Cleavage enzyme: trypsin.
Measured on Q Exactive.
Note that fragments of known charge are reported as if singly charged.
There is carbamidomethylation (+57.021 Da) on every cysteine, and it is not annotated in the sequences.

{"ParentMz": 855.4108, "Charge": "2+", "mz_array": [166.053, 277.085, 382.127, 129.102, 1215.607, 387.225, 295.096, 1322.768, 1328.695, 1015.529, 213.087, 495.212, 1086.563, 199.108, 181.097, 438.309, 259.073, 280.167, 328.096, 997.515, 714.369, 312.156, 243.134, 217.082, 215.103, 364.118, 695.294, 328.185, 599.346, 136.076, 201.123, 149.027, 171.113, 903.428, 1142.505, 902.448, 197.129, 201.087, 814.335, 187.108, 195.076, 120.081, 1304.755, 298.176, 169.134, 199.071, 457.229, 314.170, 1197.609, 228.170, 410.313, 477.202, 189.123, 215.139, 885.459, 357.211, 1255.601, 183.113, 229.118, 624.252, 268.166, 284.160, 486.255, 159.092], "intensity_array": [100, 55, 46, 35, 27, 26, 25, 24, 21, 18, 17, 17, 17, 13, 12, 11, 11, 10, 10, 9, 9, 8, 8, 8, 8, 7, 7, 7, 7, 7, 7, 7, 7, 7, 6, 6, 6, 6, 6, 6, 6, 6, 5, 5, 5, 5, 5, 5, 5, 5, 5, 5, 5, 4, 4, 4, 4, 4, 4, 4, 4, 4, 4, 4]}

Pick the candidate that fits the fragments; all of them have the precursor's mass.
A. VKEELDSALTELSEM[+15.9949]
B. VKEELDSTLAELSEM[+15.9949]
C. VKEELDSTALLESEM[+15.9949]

The answer is B, VKEELDSTLAELSEM[+15.9949]. In terms of matched b and y ions, the counts are 13 for A, 16 for B and 12 for C.

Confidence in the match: confident, 99%
Matched peaks:
166.053 y1
183.113 internal-LS-H2O
197.129 internal-TL-H2O
199.071 internal-SE-H2O
201.087 internal-AE
201.123 internal-LS
215.139 internal-TL
217.082 internal-SE
228.170 b2
229.118 internal-LD
243.134 internal-EL
277.085 y2-H2O
295.096 y2
314.170 internal-LAE
357.211 b3
364.118 y3-H2O
382.127 y3
477.202 y4-H2O
486.255 b4
495.212 y4
599.346 b5
624.252 y5
695.294 y6
714.369 b6
902.448 b8
997.515 b9-H2O
1015.529 b9
1086.563 b10
1197.609 b11-H2O
1215.607 b11
1328.695 b12